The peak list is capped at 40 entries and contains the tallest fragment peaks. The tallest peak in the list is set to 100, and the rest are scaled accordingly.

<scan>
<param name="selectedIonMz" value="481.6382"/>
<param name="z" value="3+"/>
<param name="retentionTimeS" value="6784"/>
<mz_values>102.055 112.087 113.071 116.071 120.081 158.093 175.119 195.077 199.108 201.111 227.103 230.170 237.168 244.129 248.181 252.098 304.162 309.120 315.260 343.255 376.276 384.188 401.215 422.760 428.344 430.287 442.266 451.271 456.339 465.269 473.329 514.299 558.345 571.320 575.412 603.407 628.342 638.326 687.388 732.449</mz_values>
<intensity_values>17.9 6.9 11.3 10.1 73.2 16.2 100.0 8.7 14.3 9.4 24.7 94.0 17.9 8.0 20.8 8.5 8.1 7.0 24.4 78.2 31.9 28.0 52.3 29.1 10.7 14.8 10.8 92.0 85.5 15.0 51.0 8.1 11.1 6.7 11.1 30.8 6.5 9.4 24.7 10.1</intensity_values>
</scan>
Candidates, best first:
1. (+229.16)-TVQEVALPK(+229.16) (confidence 90%)
Mass error: +1.2 ppm
Matched intensity: 24%
Source protein: Uncharacterized protein (EHUX00137_LOCUS24587, A0A7S3SPM8)
Species: Emiliania huxleyi
Peak annotations: {"y1 +K(+229.16)": 376.276, "y2 +P": 473.329, "y2^2+": 237.168, "b2 +(+229.16)-TV": 430.287, "b3 +Q": 558.345, "b4 +E": 687.388, "Imm-E": 102.055, "whole tag": 230.170}

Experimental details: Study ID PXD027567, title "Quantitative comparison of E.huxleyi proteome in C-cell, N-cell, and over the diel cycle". Organism of origin: Emiliania huxleyi. Enzymatic digestion was performed using trypsin. The spectra come from Q Exactive HF, and fragmentation was by HCD.